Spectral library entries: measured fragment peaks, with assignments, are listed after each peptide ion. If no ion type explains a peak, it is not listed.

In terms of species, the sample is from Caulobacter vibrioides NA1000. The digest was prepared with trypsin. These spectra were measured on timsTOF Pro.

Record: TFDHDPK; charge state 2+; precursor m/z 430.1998
    (226.155,0.12) "y2-H2O"
    (244.164,0.28) "y2"
    (346.138,0.03) "b3-H2O"
    (364.149,0.08) "b3"
    (368.121,0.87) "int DHD"
    (400.161,0.10) "int FDH"
    (473.214,0.07) "a4"
    (496.253,0.13) "y4"
    (501.208,0.09) "b4"
    (515.191,0.37) "int FDHD"
    (598.224,0.15) "b5-H2O"
    (611.278,0.29) "y5"
    (616.234,1.00) "b5"
    (758.345,0.03) "y6"
Match confidence: almost certain

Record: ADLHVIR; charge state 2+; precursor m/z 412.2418
    (262.669,0.20) "y4^2"
    (288.202,0.28) "y2"
    (350.219,0.23) "int LHV"
    (366.177,0.10) "int DLH"
    (376.723,0.10) "y6^2"
    (387.270,0.91) "y3"
    (437.216,0.04) "b4"
    (465.246,0.13) "int DLHV"
    (507.297,0.22) "y4-NH3"
    (524.332,1.00) "y4"
    (536.275,0.07) "b5"
    (637.414,0.48) "y5"
    (735.403,0.05) "y6-NH3"
    (752.430,0.11) "y6"
    (823.472,0.13) "parent"
Match confidence: almost certain